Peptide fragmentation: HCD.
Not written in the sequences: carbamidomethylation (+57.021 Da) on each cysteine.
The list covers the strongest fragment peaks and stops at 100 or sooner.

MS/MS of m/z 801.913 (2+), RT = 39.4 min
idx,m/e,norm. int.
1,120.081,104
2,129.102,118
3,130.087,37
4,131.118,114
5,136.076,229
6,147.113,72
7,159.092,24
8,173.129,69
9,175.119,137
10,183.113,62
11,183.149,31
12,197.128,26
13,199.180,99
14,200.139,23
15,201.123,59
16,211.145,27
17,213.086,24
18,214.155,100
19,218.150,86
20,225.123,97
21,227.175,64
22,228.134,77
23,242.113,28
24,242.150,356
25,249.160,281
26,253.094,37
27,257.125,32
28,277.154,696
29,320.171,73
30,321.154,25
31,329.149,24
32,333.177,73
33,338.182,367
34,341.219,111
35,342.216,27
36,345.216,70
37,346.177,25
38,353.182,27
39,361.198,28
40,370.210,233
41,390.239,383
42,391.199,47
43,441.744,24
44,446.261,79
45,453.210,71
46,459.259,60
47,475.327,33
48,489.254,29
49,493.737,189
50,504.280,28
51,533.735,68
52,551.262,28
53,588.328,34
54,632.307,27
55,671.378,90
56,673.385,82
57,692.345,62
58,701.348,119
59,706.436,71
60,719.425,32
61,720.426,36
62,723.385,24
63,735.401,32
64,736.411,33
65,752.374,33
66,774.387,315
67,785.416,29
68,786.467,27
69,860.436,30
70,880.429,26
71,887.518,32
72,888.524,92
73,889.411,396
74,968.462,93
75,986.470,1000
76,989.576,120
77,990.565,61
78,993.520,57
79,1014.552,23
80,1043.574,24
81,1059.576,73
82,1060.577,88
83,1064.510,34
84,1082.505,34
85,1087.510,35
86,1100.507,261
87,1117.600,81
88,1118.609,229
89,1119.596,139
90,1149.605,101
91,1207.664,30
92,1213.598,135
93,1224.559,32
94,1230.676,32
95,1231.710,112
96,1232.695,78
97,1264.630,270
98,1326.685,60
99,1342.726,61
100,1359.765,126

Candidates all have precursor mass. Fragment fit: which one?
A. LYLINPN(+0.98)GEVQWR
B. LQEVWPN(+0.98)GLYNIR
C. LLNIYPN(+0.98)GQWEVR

Candidate A. Tally of matched b and y ions: 13 for A, 3 for B and 7 for C.

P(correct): 0.99
Peak assignments: 136.076 (immonium Y) | 159.092 (immonium W) | 175.119 (y1) | 199.180 (int. LI-CO) | 200.139 (int. IN-CO) | 213.086 (int. PN(+0.98)) | 227.175 (int. LI) | 228.134 (int. IN) | 249.160 (a2) | 277.154 (b2) | 341.219 (int. LIN) | 361.198 (y2) | 390.239 (b3) | 489.254 (y3) | 493.737 (y8++) | 504.280 (int. YLIN) | 588.328 (y4) | 774.387 (y6) | 889.411 (y7) | 968.462 (y8-H2O) | 986.470 (y8) | 1082.505 (y9-H2O) | 1100.507 (y9) | 1213.598 (y10) | 1326.685 (y11)